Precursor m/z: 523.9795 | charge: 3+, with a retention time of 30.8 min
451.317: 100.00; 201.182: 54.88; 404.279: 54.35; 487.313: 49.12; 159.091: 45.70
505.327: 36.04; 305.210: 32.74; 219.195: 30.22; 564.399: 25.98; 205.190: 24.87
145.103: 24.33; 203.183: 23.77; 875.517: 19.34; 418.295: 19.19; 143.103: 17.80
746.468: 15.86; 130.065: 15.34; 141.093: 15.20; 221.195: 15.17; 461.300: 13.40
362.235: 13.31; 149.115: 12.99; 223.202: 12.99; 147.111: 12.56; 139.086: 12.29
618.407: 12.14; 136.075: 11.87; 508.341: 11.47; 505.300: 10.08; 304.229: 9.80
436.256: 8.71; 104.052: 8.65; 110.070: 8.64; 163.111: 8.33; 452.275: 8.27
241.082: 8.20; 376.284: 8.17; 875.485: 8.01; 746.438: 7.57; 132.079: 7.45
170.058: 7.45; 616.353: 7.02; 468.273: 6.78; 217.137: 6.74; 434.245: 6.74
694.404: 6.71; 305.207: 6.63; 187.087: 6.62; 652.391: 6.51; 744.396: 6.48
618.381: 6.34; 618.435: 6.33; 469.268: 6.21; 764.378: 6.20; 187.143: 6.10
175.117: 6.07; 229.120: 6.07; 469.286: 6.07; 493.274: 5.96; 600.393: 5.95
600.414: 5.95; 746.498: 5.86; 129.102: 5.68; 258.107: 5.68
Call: (itraq8)-VTLQEMLK(itraq8) (high, 90%)
Formula: C56[13C]14H124N16[15N]2O19S
Monoisotopic mass: 1568.9421 Da
Precursor mass error: -16.2 ppm
Bonds covered: 7 of 7
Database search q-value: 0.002
Source protein: Conserved oligomeric Golgi complex subunit 1 (COG1, A0ABI8AHD6)
Location: 798-805
Matched peaks: 451.317 -> y1+, 564.399 -> y2+, 404.279 -> b1+, 505.327 -> b2+, 618.407 -> b3+, 746.468 -> b4+, 875.517 -> b5+, 487.313 -> b2-H2O+, 376.284 -> a1+, 104.052 -> immonium M, 305.210 -> whole tag

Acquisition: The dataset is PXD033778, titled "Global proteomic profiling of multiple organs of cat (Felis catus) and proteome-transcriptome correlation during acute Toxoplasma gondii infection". The biological source of the sample is Felis catus. Sample details: time: 7 days post-infection. The peptides come from proteins digested with trypsin. Recorded on TripleTOF 5600.